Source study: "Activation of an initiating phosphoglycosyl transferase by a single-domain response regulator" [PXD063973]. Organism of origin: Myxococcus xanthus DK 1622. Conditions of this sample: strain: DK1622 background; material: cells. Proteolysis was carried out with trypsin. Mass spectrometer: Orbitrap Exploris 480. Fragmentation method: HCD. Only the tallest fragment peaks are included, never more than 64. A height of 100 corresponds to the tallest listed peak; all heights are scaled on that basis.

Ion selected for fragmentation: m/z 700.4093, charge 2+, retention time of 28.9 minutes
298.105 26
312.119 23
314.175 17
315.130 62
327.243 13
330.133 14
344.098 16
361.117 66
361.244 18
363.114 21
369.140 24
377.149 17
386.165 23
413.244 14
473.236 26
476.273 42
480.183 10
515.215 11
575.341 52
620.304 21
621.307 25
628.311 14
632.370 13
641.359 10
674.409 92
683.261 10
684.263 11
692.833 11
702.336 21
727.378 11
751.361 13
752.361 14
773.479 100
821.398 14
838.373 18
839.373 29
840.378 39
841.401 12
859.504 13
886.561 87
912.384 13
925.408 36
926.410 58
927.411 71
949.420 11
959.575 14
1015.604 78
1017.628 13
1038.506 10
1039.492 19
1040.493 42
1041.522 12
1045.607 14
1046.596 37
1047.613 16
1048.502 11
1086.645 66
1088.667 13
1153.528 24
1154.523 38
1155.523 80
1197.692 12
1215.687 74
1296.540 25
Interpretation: LAGLSVQVGTDVLK (0.90)
PTMs: none | Molecular formula: C62H110N16O20 | Monoisotopic mass: 1398.8082 Da | Precursor mass error: -3.0 ppm | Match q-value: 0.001 | From protein: ABC1 domain protein (MXAN_0725, Q1DED0) | Protein positions: 21-34 | Protein's organism: Myxococcus xanthus
Fragment matches:
* 575.341 = y5
* 632.370 = y6
* 859.504 = y8
* 1045.607 = y10
* 1197.692 = y12-H2O
* 1215.687 = y12